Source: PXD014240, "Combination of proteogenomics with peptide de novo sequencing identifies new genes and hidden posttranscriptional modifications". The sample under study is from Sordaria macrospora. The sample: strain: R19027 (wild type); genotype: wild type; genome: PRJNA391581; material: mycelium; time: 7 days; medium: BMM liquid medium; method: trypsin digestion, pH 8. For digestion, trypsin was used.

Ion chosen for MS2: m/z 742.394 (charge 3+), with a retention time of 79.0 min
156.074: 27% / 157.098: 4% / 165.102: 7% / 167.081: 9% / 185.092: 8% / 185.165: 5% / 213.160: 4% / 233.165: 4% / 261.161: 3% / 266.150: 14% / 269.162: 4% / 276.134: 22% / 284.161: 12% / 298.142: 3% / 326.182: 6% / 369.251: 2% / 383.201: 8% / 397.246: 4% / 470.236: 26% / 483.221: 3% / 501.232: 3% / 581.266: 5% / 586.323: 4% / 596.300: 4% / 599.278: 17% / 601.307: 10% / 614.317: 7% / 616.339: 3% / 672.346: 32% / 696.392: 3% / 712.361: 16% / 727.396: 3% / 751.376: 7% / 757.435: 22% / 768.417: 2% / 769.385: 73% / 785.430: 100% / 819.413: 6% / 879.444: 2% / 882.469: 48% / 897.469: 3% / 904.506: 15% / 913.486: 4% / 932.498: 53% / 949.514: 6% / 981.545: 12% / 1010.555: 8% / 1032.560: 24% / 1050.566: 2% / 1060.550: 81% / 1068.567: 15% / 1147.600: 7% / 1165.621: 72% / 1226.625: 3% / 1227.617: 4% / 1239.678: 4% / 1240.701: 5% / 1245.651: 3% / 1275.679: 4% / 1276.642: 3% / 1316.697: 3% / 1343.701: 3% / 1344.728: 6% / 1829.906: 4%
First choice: FRAPEALFQPSVLGLESGGIH
Certainty: 99%
Modified residues: none
Formula: C102H157N27O29
Calculated mass: 2224.1641 Da
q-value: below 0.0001
Termini: one end was not made by the enzyme
Order not shown by the fragments: F1-E5, I20-H21
Fragment ions:
157.10 internal PS-CO
167.08 internal PS-H2O
185.09 internal PS
185.17 internal VL-CO
213.16 internal VL
233.17 internal LF-CO
261.16 internal LF
266.15 internal PSV-H2O
269.16 y2
276.13 internal FQ
284.16 internal PSV
298.14 internal APE
326.18 y3
383.20 y4
397.25 internal PSVL
470.24 y5
581.27 y6-H2O
599.28 y6
601.31 b5
614.32 b11-NH3++
672.35 b6
712.36 y7
751.38 y8-H2O
757.44 a7
769.39 y8
785.43 b7
882.47 y9
904.51 a8
932.50 b8
981.55 y10
1032.56 a9
1050.57 y11-H2O
1060.55 b9
1068.57 y11
1147.60 y12-H2O
1165.62 y12
1226.63 b11-H2O
1227.62 b11-NH3
1275.68 y13-H2O
1276.64 y13-NH3
1343.70 b12